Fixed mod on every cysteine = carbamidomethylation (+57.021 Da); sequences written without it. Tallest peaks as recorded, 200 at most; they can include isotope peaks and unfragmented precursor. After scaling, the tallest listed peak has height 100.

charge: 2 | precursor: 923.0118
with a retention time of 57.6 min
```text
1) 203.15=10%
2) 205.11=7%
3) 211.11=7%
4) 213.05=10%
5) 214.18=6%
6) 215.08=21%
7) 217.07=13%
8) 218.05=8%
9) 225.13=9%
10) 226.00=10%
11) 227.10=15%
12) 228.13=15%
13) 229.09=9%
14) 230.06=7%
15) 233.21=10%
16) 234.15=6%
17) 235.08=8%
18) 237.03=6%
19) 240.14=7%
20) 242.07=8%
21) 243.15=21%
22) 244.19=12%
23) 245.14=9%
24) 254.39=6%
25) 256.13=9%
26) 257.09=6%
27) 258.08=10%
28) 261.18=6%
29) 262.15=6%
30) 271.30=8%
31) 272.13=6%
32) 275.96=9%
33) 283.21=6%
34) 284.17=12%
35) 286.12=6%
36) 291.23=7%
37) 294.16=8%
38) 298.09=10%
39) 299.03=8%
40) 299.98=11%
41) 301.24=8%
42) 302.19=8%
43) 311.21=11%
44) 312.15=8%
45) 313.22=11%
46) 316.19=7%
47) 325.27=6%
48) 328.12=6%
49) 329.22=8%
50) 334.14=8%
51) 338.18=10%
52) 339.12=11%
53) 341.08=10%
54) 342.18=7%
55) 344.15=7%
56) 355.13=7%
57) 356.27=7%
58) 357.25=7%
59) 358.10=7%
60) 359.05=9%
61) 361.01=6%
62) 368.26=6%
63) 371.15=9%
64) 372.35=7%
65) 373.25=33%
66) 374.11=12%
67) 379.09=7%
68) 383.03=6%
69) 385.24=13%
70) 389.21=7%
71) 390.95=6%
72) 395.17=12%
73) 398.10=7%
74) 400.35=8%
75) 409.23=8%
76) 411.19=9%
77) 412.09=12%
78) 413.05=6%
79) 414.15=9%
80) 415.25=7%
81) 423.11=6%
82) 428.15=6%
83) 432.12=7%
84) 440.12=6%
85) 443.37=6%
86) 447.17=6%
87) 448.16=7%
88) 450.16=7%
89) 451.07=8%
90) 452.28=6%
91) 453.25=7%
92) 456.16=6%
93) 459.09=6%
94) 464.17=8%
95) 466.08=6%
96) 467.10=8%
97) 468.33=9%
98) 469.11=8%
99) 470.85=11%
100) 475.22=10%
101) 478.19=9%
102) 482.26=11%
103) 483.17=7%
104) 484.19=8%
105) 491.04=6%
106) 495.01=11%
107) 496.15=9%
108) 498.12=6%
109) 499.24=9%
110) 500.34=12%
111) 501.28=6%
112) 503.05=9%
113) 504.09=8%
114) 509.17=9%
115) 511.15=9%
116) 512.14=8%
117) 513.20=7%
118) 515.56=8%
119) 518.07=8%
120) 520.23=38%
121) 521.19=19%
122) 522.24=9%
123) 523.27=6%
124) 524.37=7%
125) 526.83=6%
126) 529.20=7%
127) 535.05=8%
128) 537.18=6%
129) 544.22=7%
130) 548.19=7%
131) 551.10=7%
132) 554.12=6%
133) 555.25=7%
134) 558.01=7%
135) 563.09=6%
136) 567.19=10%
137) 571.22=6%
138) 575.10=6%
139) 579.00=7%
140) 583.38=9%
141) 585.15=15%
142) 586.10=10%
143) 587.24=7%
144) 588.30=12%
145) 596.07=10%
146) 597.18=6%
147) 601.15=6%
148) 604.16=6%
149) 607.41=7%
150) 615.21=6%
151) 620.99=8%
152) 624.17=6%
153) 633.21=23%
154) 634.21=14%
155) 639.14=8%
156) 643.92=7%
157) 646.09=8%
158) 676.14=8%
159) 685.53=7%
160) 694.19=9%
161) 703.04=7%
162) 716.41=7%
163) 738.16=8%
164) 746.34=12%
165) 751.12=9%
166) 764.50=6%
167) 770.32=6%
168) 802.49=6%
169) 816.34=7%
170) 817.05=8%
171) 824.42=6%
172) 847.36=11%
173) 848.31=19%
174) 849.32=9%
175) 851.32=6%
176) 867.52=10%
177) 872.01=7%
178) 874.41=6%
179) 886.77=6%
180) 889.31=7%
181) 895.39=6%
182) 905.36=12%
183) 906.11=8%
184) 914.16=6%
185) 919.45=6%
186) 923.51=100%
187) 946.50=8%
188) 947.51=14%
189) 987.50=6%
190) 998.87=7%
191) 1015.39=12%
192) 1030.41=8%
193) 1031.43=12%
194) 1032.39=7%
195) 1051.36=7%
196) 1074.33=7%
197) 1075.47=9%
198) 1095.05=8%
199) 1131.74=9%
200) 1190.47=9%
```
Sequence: ELLGSVGDQVTILPTFR [45%]; or ELIGSVGDQVTILPTFR [45%]
Precursor neutral mass: 1844.009 Da
Ions assigned under the best match:
215.08	a2
225.13	b2-H2O
243.15	b2
328.12	a3
338.18	b3-H2O
356.27	b3
395.17	b4-H2O
423.11	y3
482.26	b5-H2O
500.34	b5
520.23	y4
633.21	y5
746.34	y6
847.36	y7
914.16	prec-H2O²⁺
946.50	y8

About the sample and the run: The sample was prepared from Bacillus subtilis subsp. subtilis NCIB 3610 = ATCC 6051 = DSM 10. The sample: strain: NCIB 3610; material: pellicle biofilm cells; time: 32 h. Digestion of the proteins employed trypsin. The data were collected using HCD fragmentation. The fragment scans are low resolution (about ±0.5 m/z).